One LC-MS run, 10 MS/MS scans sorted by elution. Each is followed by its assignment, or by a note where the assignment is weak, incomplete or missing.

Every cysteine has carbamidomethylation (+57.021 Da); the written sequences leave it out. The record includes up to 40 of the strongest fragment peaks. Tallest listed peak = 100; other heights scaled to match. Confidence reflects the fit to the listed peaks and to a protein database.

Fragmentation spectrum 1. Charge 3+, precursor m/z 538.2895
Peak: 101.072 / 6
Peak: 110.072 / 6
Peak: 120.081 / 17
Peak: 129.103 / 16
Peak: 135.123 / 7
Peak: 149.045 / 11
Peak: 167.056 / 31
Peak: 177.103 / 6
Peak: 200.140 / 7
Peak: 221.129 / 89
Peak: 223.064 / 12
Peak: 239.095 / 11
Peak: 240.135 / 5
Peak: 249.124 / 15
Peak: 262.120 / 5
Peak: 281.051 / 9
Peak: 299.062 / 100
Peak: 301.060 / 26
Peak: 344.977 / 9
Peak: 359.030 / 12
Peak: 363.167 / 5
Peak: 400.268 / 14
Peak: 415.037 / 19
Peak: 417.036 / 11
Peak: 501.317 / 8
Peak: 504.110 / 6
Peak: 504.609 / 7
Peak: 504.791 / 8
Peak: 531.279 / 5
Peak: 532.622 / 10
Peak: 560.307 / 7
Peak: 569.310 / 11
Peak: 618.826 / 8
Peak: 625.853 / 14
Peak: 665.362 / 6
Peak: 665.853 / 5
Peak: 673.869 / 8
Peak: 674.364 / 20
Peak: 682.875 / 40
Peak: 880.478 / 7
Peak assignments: y3 = 400.27; y4 = 501.32; y7 = 880.48; y8^2+ = 504.79; y9^2+ = 569.31; y10^2+ = 625.85; y11^2+ = 682.88; y12^3+ = 504.61; b2 = 249.12; b3 = 363.17; y1-H2O = 129.10; y9-H2O^2+ = 560.31; y11-H2O^2+ = 673.87; y11-NH3^2+ = 674.36; a2 = 221.13; internal FN = 262.12; immonium Q = 101.07; immonium H = 110.07; immonium F = 120.08
Peptide call: TFNLEKQNHTPRK
Reliability: confident
Calculated mass: 1611.8481 Da
Mass error: -0.9 ppm
Backbone bonds with an ion: 8 of 12

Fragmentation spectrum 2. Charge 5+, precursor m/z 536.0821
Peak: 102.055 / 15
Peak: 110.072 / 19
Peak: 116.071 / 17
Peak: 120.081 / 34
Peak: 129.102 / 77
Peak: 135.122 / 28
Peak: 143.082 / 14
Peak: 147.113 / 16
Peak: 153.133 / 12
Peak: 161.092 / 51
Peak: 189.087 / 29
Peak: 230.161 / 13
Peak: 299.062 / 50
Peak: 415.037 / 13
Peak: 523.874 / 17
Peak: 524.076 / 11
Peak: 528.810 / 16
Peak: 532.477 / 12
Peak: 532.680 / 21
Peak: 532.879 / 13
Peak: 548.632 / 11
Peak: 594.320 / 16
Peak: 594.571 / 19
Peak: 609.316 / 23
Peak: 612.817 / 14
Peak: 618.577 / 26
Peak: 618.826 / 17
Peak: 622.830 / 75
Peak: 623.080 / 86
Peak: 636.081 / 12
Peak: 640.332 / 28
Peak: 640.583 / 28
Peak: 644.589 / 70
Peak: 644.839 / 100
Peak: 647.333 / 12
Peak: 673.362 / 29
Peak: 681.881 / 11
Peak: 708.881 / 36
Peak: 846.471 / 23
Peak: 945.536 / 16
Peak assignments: y1 = 147.11; y3^2+ = 230.16; y9^2+ = 609.32; y10^2+ = 673.36; y11^2+ = 708.88; y13^3+ = 548.63; b2 = 189.09; y1-H2O = 129.10; a2 = 161.09; precursor-H2O^5+ = 532.48; precursor-NH3^5+ = 532.68; immonium E = 102.06; immonium F = 120.08; precursor-NH3^5+ 13C = 532.88
Peptide call: TSNIRANFENLAKEKEQEDRRK
Reliability: fairly confident
Calculated mass: 2675.3739 Da
Mass error: +0.1 ppm
Backbone bonds with an ion: 7 of 21

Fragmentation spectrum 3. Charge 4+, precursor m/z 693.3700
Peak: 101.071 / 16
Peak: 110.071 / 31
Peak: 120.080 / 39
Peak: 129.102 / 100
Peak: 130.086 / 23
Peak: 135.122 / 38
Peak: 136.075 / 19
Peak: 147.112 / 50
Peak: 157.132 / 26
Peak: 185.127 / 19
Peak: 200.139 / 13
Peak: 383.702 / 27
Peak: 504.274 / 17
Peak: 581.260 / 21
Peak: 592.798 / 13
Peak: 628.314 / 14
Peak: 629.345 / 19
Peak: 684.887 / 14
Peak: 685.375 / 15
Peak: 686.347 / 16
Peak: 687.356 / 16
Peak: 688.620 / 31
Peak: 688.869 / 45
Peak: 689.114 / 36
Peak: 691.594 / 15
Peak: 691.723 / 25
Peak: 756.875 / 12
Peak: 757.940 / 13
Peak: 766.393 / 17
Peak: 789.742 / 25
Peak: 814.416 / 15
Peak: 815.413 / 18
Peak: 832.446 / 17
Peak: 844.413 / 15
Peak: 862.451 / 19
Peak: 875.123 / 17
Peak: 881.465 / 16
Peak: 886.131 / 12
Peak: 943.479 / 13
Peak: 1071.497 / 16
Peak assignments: y1 = 147.11; y7 = 832.45; y13^2+ = 757.94; y22^3+ = 862.45; y23^3+ = 886.13; b2 = 185.13; b10^2+ = 592.80; b11^2+ = 628.31; b13^2+ = 756.88; b21^3+ = 789.74; b23^3+ = 875.12; y1-H2O = 129.10; y1-NH3 = 130.09; y8-NH3 = 943.48; y12-H2O^2+ = 684.89; y12-NH3^2+ = 685.38; a2 = 157.13; precursor-H2O^4+ = 688.62; precursor-NH3^4+ = 688.87; internal AK = 200.14; immonium Q = 101.07; precursor-NH3^4+ 13C = 689.11
Peptide call: LAKERQEAEEAKEALLQASRDQKK as its M+1 isotope
Reliability: leaning

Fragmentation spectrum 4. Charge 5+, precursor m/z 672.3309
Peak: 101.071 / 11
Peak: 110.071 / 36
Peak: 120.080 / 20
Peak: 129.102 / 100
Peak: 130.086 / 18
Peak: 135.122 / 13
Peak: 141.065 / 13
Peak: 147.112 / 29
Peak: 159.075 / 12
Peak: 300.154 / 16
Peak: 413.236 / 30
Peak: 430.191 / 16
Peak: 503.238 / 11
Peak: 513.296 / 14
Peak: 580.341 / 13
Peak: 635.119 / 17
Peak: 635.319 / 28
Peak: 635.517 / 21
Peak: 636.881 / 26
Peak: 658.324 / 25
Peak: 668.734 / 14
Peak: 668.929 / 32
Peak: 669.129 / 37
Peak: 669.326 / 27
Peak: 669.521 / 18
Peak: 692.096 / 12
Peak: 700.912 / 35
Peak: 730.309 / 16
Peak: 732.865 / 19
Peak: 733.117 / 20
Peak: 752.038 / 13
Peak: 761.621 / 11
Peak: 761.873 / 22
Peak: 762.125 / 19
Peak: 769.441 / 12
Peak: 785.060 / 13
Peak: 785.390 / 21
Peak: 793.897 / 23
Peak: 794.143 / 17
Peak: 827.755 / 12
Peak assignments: y1 = 147.11; y12^2+ = 580.34; y13^2+ = 636.88; y14^2+ = 700.91; y15^2+ = 769.44; y15^3+ = 513.30; y21^3+ = 752.04; y22^3+ = 785.06; y23^3+ = 827.76; y28^5+ = 635.12; b4 = 430.19; b6 = 730.31; b8^2+ = 503.24; y1-H2O = 129.10; y1-NH3 = 130.09; a2 = 159.08; precursor-H2O^5+ = 668.73; precursor-NH3^5+ = 668.93; immonium Q = 101.07; immonium H = 110.07; immonium F = 120.08; y28^5+ 13C = 635.32; y28^5+ 13C2 = 635.52; precursor-NH3^5+ 13C = 669.13; precursor-NH3^5+ 13C2 = 669.33; precursor-NH3^5+ 13C3 = 669.52; y22^3+ 13C = 785.39
Peptide call: ADKDYHFKVDNDENEHQLSLRTVSLGAGAK
Reliability: fairly confident
Calculated mass: 3356.6385 Da
Mass error: -6.1 ppm
Backbone bonds with an ion: 11 of 29

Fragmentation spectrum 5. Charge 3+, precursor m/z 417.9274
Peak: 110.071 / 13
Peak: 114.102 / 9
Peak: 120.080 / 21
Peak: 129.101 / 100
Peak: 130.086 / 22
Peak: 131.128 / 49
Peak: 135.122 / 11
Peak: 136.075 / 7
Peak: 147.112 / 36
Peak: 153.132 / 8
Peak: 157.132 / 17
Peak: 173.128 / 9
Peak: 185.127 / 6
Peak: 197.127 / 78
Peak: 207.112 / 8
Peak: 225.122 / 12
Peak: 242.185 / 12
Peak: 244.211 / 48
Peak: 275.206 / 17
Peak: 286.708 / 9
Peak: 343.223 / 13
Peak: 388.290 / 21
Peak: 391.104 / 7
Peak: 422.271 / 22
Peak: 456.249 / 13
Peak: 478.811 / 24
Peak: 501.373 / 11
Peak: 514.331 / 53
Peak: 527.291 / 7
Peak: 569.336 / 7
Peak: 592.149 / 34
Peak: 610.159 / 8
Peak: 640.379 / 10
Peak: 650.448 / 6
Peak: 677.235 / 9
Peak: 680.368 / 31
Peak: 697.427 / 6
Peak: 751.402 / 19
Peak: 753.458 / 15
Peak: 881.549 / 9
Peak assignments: y1 = 147.11; y2 = 275.21; y3 = 388.29; y4 = 501.37; y5^2+ = 286.71; y7^2+ = 422.27; y8^2+ = 478.81; y9^2+ = 514.33; y9^3+ = 343.22; b2 = 225.12; b6 = 680.37; b7 = 751.40; y1-H2O = 129.10; y1-NH3 = 130.09; b2-H2O = 207.11; a2 = 197.13; internal LA-CO = 157.13; internal LA = 185.13; internal LK = 242.19
Peptide call: (pyro)-QLALRDALLKK
Reliability: confident
Calculated mass: 1250.7711 Da
Mass error: -8.5 ppm
Backbone bonds with an ion: 8 of 10

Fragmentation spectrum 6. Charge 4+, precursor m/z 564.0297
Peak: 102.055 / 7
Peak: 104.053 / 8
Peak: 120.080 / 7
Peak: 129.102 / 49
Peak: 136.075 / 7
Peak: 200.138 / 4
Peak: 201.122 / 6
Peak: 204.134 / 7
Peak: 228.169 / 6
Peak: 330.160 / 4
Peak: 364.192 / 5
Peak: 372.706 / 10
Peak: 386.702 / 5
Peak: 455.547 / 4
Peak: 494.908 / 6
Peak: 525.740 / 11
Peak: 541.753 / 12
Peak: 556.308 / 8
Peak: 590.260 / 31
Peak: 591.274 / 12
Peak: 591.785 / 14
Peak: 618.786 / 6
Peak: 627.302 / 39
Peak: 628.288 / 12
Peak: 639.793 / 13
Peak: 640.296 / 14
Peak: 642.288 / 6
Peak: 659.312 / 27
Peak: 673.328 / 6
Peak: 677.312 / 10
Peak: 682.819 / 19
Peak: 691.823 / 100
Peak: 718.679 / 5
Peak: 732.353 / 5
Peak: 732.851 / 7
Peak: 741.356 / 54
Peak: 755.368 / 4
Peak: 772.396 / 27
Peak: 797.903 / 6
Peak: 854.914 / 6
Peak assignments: y2 = 204.13; y10^2+ = 591.79; y11^2+ = 627.30; y12^2+ = 691.82; y13^2+ = 741.36; y14^2+ = 797.90; y15^2+ = 854.91; y19^3+ = 718.68; b2 = 228.17; b6 = 659.31; b6^2+ = 330.16; b7 = 772.40; b7^2+ = 386.70; y1-H2O = 129.10; y11-NH3^2+ = 618.79; y12-H2O^2+ = 682.82; y13-H2O^2+ = 732.35; b6-NH3 = 642.29; b7-NH3 = 755.37; immonium E = 102.06; immonium M = 104.05; immonium F = 120.08; y13-H2O^2+ 13C = 732.85
Peptide call: VKEGMNIVEAMERFGSRN(deam)GK
Reliability: fairly confident
Calculated mass: 2252.1042 Da
Mass error: -6.4 ppm
Backbone bonds with an ion: 9 of 19

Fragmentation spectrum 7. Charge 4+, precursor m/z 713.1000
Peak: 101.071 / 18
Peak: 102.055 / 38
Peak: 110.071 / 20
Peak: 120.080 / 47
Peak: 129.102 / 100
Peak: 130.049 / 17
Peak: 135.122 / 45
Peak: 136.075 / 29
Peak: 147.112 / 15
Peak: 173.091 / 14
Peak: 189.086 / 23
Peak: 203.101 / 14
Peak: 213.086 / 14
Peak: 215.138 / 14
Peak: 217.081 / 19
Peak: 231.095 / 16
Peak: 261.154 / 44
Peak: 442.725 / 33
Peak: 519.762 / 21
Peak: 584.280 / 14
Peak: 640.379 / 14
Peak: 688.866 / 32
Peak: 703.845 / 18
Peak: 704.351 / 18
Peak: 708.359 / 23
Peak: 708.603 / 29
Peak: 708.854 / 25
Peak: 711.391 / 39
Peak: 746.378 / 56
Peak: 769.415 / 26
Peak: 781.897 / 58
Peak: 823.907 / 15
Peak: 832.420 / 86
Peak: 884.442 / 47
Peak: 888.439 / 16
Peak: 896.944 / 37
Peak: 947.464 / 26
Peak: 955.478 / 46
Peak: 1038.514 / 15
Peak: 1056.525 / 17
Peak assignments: y1 = 147.11; y2 = 261.15; y12^2+ = 688.87; y13^2+ = 746.38; y14^2+ = 781.90; y15^2+ = 832.42; y16^2+ = 896.94; y17^2+ = 947.46; b5 = 640.38; b6 = 769.42; b7 = 884.44; b7^2+ = 442.73; b8 = 955.48; b9 = 1056.53; y1-H2O = 129.10; y15-NH3^2+ = 823.91; b9-H2O = 1038.51; b9-H2O^2+ = 519.76; b10-H2O^2+ = 584.28; precursor-NH3^4+ = 708.60; internal AT = 173.09; internal TE-CO = 203.10; internal TE-H2O = 213.09; internal TE = 231.10; immonium Q = 101.07; immonium E = 102.06; precursor-NH3^4+ 13C = 708.85
Peptide call: LQRELEDATETADAMNREVSSLKNK as its M+1 isotope
Reliability: fairly confident
Calculated mass: 2847.4032 Da
Backbone bonds with an ion: 11 of 24

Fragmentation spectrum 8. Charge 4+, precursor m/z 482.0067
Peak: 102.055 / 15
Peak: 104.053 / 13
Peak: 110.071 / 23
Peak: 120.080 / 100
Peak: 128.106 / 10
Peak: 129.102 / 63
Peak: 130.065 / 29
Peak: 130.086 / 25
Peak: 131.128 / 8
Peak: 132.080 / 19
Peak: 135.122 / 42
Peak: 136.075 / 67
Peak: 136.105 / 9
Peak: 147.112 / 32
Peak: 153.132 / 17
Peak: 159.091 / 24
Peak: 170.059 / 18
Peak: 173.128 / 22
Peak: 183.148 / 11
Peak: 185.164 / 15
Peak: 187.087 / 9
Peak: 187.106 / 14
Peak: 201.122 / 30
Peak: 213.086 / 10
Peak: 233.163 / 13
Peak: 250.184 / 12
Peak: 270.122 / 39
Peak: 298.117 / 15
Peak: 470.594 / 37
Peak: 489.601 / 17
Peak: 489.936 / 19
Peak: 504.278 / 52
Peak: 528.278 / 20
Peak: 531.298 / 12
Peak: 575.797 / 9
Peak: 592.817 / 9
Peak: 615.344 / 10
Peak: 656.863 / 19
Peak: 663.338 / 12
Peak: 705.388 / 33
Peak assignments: y1 = 147.11; y9^2+ = 592.82; y10^2+ = 656.86; y11^2+ = 705.39; y11^3+ = 470.59; y12^3+ = 504.28; y1-H2O = 129.10; y1-NH3 = 130.09; b2-H2O = 298.12; a1 = 102.06; internal VT-CO = 173.13; internal VT = 201.12; immonium F = 120.08; immonium Y = 136.08; immonium W = 159.09
Peptide call: EWVTPKEFREISYLK
Reliability: fairly confident
Calculated mass: 1924.0094 Da
Mass error: -6.1 ppm
Backbone bonds with an ion: 5 of 14

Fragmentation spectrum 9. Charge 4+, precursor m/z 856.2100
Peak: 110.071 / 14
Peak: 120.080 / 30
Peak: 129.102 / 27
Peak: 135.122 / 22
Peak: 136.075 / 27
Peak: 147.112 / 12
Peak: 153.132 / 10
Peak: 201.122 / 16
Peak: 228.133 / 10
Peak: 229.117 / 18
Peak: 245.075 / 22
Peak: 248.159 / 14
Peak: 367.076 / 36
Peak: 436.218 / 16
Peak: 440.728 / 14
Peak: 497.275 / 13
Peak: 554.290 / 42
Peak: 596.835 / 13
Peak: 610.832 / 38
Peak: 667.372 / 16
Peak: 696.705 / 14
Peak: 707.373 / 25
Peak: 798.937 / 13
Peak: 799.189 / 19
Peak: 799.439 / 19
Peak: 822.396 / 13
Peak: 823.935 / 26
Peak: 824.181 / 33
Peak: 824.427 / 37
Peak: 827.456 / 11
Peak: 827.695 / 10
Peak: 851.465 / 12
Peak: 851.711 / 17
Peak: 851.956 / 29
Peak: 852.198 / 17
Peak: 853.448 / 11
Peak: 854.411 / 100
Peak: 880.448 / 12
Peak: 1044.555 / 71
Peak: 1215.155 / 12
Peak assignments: y1 = 147.11; y2 = 248.16; y4 = 436.22; y7 = 707.37; y8 = 822.40; y19^2+ = 1044.56; y19^3+ = 696.71; y29^4+ = 798.94; y30^4+ = 827.70; b2 = 229.12; b8 = 880.45; b8^2+ = 440.73; b10^2+ = 554.29; b11^2+ = 610.83; b12^2+ = 667.37; y1-H2O = 129.10; a2 = 201.12; precursor-H2O^4+ = 851.47; precursor-NH3^4+ = 851.71; internal IN = 228.13; immonium H = 110.07; y29^4+ 13C = 799.19; y29^4+ 13C2 = 799.44; precursor-NH3^4+ 13C = 851.96
Peptide call: LDSGKELHINLIPNKQDRTLTIVDTGIGMTK as its M+1 isotope
Reliability: leaning
Next best: LDSGKELHINLIPN(deam)KQDRTLTIVDTGIGMTK (doubtful)

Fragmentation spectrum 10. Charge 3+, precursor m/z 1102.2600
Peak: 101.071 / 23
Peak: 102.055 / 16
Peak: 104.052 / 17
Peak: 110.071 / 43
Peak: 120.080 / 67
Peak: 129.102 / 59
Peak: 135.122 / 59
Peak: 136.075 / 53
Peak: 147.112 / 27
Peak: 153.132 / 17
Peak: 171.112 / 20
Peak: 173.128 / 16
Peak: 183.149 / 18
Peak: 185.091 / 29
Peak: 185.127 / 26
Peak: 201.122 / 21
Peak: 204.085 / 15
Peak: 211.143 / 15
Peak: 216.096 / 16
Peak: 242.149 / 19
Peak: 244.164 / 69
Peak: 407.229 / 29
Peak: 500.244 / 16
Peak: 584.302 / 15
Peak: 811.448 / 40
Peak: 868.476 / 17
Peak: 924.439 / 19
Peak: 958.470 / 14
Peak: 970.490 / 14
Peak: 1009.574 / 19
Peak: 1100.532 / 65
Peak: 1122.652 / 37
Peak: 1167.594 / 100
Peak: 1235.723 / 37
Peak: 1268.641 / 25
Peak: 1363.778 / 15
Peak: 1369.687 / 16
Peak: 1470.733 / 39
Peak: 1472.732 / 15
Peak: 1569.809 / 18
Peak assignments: y1 = 147.11; y2 = 244.16; y3 = 407.23; y10 = 1167.59; y10^2+ = 584.30; y11 = 1268.64; y12 = 1369.69; y13 = 1470.73; y14 = 1569.81; b2 = 185.13; b9 = 1009.57; b10 = 1122.65; b11 = 1235.72; b12 = 1363.78; b16^2+ = 868.48; y1-H2O = 129.10; internal GL = 171.11; internal VT-CO = 173.13; internal SP = 185.09; internal VT = 201.12; internal QS = 216.10; internal IQ = 242.15; immonium Q = 101.07; immonium E = 102.06; immonium F = 120.08; immonium Y = 136.08
Peptide call: LASPELERLIIQSN(deam)GLVTTTPTSSQFLYPK
Reliability: tentative
Next best: LASPELERLIIQSNGLVTTTPTSSQFLYPK as its M+1 isotope (tentative)

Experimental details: The biological source of the sample is Homo sapiens. The digesting enzyme was trypsin. Fragmentation mode: HCD.